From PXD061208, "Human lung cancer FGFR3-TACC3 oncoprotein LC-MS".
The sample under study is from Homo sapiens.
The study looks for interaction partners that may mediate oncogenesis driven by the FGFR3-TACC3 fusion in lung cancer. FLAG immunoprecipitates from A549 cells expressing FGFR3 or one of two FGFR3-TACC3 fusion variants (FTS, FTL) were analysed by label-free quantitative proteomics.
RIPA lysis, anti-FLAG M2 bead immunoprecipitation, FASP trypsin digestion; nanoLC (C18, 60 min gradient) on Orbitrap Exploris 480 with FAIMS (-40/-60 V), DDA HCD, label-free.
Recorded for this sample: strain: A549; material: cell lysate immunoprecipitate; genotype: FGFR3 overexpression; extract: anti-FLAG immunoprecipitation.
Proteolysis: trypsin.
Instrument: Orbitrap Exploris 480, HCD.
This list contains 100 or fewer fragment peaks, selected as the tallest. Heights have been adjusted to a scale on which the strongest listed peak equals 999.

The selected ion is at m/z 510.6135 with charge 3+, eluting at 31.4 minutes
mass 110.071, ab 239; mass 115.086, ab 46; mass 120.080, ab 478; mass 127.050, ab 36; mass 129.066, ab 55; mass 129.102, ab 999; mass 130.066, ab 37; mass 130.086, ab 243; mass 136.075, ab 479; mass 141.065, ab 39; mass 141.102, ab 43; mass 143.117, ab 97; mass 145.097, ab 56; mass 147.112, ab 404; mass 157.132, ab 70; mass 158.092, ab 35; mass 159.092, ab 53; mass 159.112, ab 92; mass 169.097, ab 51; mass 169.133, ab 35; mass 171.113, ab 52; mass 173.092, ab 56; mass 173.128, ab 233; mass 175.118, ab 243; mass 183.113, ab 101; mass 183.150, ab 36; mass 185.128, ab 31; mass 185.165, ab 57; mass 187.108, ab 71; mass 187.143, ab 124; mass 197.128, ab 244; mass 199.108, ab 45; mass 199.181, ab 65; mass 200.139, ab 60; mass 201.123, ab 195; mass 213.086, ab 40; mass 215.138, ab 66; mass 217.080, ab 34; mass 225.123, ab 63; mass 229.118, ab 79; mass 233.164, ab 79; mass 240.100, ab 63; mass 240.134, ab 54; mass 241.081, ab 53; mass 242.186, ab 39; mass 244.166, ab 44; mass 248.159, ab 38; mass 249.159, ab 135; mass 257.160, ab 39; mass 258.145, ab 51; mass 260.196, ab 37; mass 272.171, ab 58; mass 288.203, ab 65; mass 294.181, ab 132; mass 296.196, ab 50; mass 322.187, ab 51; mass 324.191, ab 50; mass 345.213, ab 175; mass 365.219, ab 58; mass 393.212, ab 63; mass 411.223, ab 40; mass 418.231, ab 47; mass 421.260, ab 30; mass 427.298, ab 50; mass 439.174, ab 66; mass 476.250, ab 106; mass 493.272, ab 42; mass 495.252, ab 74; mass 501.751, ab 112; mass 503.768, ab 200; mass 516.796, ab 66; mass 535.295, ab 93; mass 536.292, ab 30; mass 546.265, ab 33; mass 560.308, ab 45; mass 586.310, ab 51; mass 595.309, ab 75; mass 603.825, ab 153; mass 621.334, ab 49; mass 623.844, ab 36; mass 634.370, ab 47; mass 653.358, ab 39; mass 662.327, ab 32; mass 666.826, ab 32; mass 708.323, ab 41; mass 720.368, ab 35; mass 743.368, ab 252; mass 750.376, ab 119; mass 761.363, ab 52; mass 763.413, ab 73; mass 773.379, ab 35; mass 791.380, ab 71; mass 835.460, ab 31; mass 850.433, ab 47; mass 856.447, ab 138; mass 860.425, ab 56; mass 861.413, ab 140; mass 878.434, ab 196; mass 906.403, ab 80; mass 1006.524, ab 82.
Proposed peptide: [-18.0106]-ELVSLKQEQQAFK, 0.75; or another sequence or form, 0.25
Fragment assignments: 147.112 -> y1, 294.181 -> y2, 365.219 -> y3, 183.113 -> y3 2+, 493.272 -> y4, 621.334 -> y5, 750.376 -> y6, 878.434 -> y7, 1006.524 -> y8, 503.768 -> y8 2+, 560.308 -> y9 2+, 603.825 -> y10 2+, 653.358 -> y11 2+, 225.123 -> b2, 324.191 -> b3, 411.223 -> b4, 129.102 -> y1-H2O, 130.086 -> y1-NH3, 476.250 -> y4-NH3, 860.425 -> y7-H2O, 861.413 -> y7-NH3, 495.252 -> y8-NH3 2+, 595.309 -> y10-NH3 2+, 393.212 -> b4-H2O, 197.128 -> a2, 296.196 -> a3, 120.080 -> F immonium